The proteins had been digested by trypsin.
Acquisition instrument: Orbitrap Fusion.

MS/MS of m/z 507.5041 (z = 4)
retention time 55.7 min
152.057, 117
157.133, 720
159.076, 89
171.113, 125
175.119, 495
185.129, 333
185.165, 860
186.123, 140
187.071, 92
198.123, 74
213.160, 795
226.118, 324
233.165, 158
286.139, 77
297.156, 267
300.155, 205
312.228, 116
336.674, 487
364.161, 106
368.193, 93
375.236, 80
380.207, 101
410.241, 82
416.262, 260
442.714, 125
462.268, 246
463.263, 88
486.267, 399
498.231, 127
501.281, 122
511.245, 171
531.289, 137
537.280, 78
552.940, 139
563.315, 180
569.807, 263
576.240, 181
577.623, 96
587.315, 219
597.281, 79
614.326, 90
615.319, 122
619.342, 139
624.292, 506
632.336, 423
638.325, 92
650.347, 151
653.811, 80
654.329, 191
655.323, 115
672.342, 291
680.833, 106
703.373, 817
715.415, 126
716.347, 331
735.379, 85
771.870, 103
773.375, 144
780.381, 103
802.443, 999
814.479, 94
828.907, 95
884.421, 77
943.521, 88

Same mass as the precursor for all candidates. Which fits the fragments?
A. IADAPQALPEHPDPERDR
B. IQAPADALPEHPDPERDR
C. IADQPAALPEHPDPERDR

A, IADAPQALPEHPDPERDR. For the b and y ions, the match counts are 14 for A, 10 for B and 11 for C.

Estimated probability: 99%
Explained peaks:
157.133	a2+
175.119	y1+
185.129	b2+
297.156	APQ internal
300.155	b3+
336.674	y5++
364.161	PEH internal
368.193	APQA internal
410.241	PQAL internal
442.714	y7++
498.231	DPER internal
511.245	y8++
552.940	y14+++
576.240	PEHPD internal
624.292	y10++
654.329	y5-H2O+
672.342	y5+
680.833	y11++
716.347	y12++
771.870	y13-NH3++
780.381	y13++
828.907	y14++
884.421	y7+
Likely interfering peptide: IFTLHADHEQNASTSTVR, 4+, precursor 507.50. Ions: y3+ 375.236, y4+ 462.268, y5+ 563.315, y6+ 650.347